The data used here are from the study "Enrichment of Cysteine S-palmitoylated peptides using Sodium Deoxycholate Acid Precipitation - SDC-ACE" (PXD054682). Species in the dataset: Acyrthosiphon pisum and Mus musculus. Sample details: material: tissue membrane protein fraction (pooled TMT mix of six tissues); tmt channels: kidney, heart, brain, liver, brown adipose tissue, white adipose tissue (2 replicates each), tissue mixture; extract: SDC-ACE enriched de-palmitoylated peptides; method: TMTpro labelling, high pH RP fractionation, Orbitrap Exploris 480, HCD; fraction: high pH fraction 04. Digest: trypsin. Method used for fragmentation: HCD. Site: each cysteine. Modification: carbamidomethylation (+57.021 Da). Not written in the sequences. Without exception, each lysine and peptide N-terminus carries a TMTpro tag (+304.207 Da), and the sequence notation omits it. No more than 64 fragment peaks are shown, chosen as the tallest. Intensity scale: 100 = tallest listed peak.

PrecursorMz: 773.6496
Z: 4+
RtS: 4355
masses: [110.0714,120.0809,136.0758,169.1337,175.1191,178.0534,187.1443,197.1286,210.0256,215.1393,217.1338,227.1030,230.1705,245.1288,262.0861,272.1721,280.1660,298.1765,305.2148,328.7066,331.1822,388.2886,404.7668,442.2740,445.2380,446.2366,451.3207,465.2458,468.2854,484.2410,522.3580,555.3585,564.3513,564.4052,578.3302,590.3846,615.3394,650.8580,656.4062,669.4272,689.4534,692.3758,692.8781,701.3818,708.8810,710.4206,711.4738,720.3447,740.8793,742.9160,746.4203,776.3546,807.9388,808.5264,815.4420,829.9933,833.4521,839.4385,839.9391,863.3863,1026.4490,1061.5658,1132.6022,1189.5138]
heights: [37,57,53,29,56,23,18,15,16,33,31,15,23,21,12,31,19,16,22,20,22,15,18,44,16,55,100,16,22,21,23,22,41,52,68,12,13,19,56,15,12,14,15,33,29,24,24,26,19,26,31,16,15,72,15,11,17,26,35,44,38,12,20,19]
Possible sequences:
1. EKDTM[Oxidation]ATFECETSEPFIK (90%)
Modified residues: oxidation on M5
Calculated monoisotopic mass: 3090.5711 Da
From protein: Titin (Ttn, A2ASS6)
Protein positions: 2193-2210
Observed mass: 3090.569 Da
Order taken from the database: E1-M5, F8-E9, C10-E14
Annotation: 451.3207 y1 | 564.4052 y2 | 711.4738 y3 | 808.5264 y4 | 404.7668 y4^2+ | 615.3394 b5^2+ | 650.8580 b6^2+ | 701.3818 b7^2+ | 839.4385 b9^2+ | 692.3758 b7-H2O^2+ | 120.0809 immonium F | 305.2148 tag ion | 692.8781 b7-H2O^2+ iso1 | 839.9391 b9^2+ iso1
Likely co-fragmented peptide: CIPASLDAYYSSQDPSSR (3+, m/z 774.38): 175.1191 y1 | 446.2366 y4 | 578.3302 b2 | 746.4203 b4 | 776.3546 y7 | 833.4521 b5 | 863.3863 y8 | 1026.4490 y9 | 1061.5658 b7 | 1132.6022 b8 | 1189.5138 y10